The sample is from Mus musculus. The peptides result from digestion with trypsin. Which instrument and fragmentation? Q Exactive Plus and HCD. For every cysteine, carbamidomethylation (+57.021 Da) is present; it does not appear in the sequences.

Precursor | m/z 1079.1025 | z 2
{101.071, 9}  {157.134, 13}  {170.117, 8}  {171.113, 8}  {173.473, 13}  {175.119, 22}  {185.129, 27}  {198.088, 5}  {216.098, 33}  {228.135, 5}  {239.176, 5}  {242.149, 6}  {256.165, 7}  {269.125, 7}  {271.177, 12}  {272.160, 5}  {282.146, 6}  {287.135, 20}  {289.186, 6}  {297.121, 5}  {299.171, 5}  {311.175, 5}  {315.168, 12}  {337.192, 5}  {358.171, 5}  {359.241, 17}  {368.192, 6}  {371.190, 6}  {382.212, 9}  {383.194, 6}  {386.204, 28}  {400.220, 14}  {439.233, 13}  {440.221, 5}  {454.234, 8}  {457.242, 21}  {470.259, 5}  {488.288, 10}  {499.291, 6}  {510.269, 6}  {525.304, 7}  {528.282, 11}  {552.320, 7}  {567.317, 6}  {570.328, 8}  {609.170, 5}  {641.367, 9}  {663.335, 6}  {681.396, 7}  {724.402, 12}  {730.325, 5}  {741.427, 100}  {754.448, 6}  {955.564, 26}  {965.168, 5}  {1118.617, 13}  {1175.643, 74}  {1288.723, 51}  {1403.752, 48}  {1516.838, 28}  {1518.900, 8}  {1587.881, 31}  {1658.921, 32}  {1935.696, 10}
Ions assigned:
ion	m/z
y1	175.119
y3	359.241
y4	488.288
y7	741.427
y8	955.564
y9	1118.617
y10	1175.643
y11	1288.723
y12	1403.752
y13	1516.838
y14	1587.881
y15	1658.921
b2	185.129
b3	272.160
b4	400.220
b5	499.291
b6	570.328
b7	641.367
b8	754.448
y2-NH3	271.177
y7-NH3	724.402
b4-H2O	382.212
b4-NH3	383.194
b6-H2O	552.320
a2	157.134
int VA	171.113
int SQ-H2O	198.088
int SQ	216.098
int QV	228.135
int VAA	242.149
int AAL	256.165
int ASQ-H2O	269.125
int ASQ	287.135
int QVA	299.171
int SQV	315.168
int ASQV	386.204
int PGVEA	454.234
int PGVEAI	567.317
immonium Q	101.071
Proposed sequence: IASQVAALDLGYK[hydroxyisobutyryl]PGVEAIR, probability 0.90
PTMs: hydroxyisobutyrylation on K13
Formula: C97H161N25O30
Share of listed intensity explained: 80%
Bonds covered: 15 of 19
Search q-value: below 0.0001
Protein match: NADH-ubiquinone oxidoreductase 75 kDa subunit, mitochondrial (Ndufs1, Q91VD9)
Measured neutral mass: 2156.190 Da
Order not shown by the fragments: I1-A2, P14-V16, A18-I19